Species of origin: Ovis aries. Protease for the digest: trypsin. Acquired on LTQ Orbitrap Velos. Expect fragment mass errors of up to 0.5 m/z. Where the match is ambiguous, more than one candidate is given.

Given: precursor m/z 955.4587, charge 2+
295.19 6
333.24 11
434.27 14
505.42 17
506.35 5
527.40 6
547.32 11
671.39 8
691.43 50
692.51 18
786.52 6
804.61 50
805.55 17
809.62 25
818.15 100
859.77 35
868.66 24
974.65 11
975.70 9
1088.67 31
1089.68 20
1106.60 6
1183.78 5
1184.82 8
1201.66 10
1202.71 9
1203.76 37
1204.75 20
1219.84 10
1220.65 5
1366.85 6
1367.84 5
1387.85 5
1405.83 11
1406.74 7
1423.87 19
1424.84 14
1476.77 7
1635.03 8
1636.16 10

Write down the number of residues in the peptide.
Length: 17 residues.

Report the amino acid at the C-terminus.
It is lysine (K).

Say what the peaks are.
{"y2+": 333.24, "y3+": 434.27, "y4+": 505.42, "y4+ isotope": 506.35, "b6-NH3+": 527.40, "y5+": 691.43, "y5+ isotope": 692.51, "y6-H2O+": 786.52, "y6+": 804.61, "y6+ isotope": 805.55, "y14++": 818.15, "y15-H2O++": 859.77, "y15++": 868.66, "y8+": 974.65, "y9+": 1088.67, "y9+ isotope": 1089.68, "b11+": 1106.60, "b12-H2O+": 1201.66, "y10+": 1203.76, "y10+ isotope": 1204.75, "b12+": 1219.84, "b12+ isotope": 1220.65, "y11+": 1366.85, "y11+ isotope": 1367.84, "b13-H2O+": 1387.85, "b13+ or y12-H2O+": 1405.83, "y12+": 1423.87, "y12+ isotope": 1424.84, "b14+": 1476.77, "y14+": 1635.03}

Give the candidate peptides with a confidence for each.
- SSTPNGYDNGIIWATWK (confidence 99%)